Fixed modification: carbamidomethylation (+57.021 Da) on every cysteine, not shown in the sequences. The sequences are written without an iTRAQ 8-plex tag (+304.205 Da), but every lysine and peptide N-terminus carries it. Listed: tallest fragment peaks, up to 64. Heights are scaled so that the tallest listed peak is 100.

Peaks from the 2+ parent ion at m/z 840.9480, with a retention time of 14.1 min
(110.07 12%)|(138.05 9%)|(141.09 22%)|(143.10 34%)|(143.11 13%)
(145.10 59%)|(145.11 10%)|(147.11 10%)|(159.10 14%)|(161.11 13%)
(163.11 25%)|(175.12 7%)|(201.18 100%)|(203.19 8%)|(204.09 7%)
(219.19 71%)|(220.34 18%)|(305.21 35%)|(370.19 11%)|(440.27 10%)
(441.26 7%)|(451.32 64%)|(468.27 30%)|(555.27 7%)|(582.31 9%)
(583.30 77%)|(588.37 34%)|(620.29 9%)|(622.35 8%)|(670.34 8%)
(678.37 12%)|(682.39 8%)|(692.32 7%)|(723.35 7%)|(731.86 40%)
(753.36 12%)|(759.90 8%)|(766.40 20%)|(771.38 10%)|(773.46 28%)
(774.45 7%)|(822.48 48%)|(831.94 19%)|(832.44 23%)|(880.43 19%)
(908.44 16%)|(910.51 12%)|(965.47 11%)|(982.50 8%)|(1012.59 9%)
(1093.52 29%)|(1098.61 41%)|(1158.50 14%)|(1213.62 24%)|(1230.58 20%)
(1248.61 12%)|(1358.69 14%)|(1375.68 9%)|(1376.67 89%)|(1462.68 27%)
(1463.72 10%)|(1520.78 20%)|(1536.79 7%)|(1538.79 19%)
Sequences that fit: {"YDSTHGQHK": 0.99}
Modified residues: only the fixed ones
Calculated mass: 1679.8841 Da
Intensity explained: 37%
Bonds covered: 8 of 8
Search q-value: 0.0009
Precursor neutral mass: 1679.881 Da
Order taken from the database: none
Ion assignments: 110.07 immonium H | 305.21 cleaved tag | 440.27 a(1) | 451.32 y(1) | 468.27 b(1) | 583.30 b(2) | 588.37 y(2) | 670.34 b(3) | 753.36 b(4)-18 | 771.38 b(4) | 773.46 y(4) | 831.94 precursor-18(2+) | 832.44 precursor-17(2+) | 908.44 b(5) | 910.51 y(5) | 965.47 b(6) | 1093.52 b(7) | 1098.61 y(7) | 1213.62 y(8) | 1230.58 b(8)

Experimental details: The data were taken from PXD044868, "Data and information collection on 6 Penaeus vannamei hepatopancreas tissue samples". Material from Penaeus vannamei was analysed. Recorded for this sample: material: hepatopancreas; treatment: white spot syndrome virus infection; time: 12 h post infection. Proteins were subjected to digestion with trypsin. Spectra were acquired on Q Exactive HF.